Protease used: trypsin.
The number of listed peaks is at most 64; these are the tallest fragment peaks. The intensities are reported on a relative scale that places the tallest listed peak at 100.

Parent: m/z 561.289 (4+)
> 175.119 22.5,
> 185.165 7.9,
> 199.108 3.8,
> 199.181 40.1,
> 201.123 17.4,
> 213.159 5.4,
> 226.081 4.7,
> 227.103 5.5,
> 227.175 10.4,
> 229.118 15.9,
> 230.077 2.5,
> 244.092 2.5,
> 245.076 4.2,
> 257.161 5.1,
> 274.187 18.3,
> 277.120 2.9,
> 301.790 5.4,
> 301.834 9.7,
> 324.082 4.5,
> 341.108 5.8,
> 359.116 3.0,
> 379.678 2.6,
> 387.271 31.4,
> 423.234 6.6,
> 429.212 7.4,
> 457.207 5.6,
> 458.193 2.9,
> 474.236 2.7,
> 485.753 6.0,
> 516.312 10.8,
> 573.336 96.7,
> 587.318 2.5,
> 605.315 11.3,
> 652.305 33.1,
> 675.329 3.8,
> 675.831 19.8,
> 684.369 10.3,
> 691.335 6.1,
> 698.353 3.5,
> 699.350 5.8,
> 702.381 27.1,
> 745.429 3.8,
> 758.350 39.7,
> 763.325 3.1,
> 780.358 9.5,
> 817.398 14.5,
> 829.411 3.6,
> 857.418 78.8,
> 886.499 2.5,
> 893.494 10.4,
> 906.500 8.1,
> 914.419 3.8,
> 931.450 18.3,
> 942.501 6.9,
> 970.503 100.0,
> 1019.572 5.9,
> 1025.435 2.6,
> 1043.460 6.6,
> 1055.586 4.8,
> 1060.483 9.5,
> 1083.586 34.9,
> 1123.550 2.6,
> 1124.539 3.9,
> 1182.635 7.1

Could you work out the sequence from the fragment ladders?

For the precursor at m/z 561.289 in charge state 4+, the neutral mass is 2241.127 Da.

Here is the y series, read from the C-terminus and starting from water plus a proton (19.018):
y1 175.119: +156.101 = R
y2 274.187: +99.068 = V
y3 387.271: +113.084 = L/I
y4 516.312: +129.041 = E
y5 573.336: +57.024 = G
y6 702.381: +129.045 = E
y7 817.398: +115.017 = D
y8 931.450: +114.052 = N
y9 1060.483: +129.033 = E
From the end of the y ladder to the whole peptide (MH+): 1181.65 = an unresolved gap

b-ion ladder, read starting at the N-terminus, from a single proton (1.007):
b ion 758.350: +757.343 = an unresolved gap
b ion 857.418: +99.068 = V
b ion 970.503: +113.085 = L/I
b ion 1083.586: +113.083 = L/I

b 1083.586 plus y 1060.483 differs from the neutral mass plus two protons by 99.07 = V

From these steps alone: <757.343>VLLVENDEGELVR. Read L as L or I.

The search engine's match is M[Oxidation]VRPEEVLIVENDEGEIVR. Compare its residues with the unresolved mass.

757.343 Da is M[Oxidation]VRPEE, whose residues add up to 757.343.
Total: 2241.131 Da calculated, 2241.127 Da from the precursor.

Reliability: 99%
Fragment annotation: 175.119 y1, 185.165 int(VL-CO), 199.108 int(PE-CO), 199.181 int(LI-CO), 201.123 int(EV-CO), 213.159 int(VL), 226.081 int(EN-H2O), 227.103 int(PE), 227.175 int(LI), 229.118 int(EV), 230.077 int(ND), 244.092 int(EN), 245.076 int(DE), 257.161 y2-NH3, 274.187 y2, 341.108 int(END-H2O), 359.116 int(END), 379.678 b6(2+), 387.271 y3, 429.212 b7(2+), 485.753 b8(2+), 516.312 y4, 573.336 y5, 684.369 y6-H2O, 702.381 y6, 758.350 b6, 817.398 y7, 857.418 b7, 906.500 b8-CH4SO, 914.419 y8-NH3, 931.450 y8, 942.501 a8, 970.503 b8, 1043.460 y9-NH3, 1055.586 a9, 1060.483 y9, 1083.586 b9